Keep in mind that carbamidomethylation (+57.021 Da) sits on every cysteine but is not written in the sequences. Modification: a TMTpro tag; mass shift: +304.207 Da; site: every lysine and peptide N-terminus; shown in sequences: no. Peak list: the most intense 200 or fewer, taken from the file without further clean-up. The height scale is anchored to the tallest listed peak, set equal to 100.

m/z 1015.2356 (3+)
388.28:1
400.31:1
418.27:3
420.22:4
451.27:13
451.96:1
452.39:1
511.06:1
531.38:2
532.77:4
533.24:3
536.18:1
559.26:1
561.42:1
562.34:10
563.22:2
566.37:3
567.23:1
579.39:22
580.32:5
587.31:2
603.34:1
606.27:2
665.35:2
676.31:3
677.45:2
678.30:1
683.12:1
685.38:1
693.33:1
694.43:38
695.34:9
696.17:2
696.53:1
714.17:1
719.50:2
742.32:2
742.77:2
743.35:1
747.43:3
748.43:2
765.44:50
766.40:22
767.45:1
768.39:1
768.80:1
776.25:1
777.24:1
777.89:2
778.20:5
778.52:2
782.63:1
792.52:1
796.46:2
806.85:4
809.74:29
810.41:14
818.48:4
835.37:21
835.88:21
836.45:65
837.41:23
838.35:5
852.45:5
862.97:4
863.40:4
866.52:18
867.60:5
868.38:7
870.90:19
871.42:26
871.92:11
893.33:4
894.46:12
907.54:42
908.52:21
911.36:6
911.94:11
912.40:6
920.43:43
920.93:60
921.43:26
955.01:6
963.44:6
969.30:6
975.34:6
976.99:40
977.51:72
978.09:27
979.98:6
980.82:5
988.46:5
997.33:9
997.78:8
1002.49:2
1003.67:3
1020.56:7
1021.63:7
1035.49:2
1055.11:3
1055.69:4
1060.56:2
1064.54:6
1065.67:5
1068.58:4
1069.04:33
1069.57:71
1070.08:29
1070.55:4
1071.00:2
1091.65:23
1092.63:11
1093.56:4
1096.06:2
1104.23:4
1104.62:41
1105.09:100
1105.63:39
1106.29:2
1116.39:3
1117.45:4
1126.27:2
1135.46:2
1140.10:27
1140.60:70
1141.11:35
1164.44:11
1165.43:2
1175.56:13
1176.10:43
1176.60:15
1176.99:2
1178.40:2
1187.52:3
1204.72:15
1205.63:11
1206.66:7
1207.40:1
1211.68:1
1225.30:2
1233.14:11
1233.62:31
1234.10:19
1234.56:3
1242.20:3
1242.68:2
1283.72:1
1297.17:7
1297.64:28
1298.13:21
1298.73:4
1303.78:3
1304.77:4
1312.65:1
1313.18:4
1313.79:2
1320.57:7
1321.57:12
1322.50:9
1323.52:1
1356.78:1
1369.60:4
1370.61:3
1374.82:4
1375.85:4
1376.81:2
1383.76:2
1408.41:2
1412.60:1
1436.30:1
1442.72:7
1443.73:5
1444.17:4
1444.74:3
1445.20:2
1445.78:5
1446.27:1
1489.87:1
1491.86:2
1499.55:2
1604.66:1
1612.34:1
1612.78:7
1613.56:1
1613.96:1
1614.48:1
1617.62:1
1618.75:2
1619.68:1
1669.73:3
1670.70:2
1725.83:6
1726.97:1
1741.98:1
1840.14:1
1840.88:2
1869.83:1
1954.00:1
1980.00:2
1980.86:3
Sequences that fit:
- DKPDFGNTADAVLALAAADQK - 0.99
Precursor mass error: +1.4 ppm
Intensity explained: 50%
Bonds covered: 14 of 20
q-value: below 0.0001
From protein: Putative secreted protein (KY5_2393, A0A291Q6R1)
Location: 314-334
Precursor neutral mass: 3042.685 Da
Residues whose order the peaks leave open: P3-D4, F5-D10
Assigned peaks:
420.22 → b1+
451.27 → y1+
562.34 → y2-NH3+
563.22 → y2-NH3+ isotope
579.39 → y2+
580.32 → y2+ isotope
694.43 → y3+
695.34 → y3+ isotope
747.43 → y4-H2O+
765.44 → y4+
766.40 → y4+ isotope
818.48 → y5-H2O+
835.37 → b10++
836.45 → y5+
837.41 → y5+ isotope
852.45 → b2+
871.42 → b11++
907.54 → y6+
908.52 → y6+ isotope
911.94 → b12-NH3++ or b12-H2O++
920.93 → b12++
977.51 → b13++
1020.56 → y7+
1064.54 → b4+
1065.67 → b4+ isotope
1069.57 → b15++
1091.65 → y8+
1092.63 → y8+ isotope
1105.09 → b16++
1140.60 → b17++
1176.10 → b18++
1204.72 → y9+
1205.63 → y9+ isotope
1233.62 → b19++
1297.64 → b20++
1303.78 → y10+
1374.82 → y11+
1375.85 → y11+ isotope
1669.73 → b10+
1670.70 → b10+ isotope

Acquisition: The sample material stems from Streptomyces formicae. Sample details: material: whole-cell biomass; medium: SFM agar; time: 5 days growth. Digest: trypsin. Spectra from Orbitrap Eclipse, fragmentation method CID. MS2 resolution: low (0.5 m/z tolerance).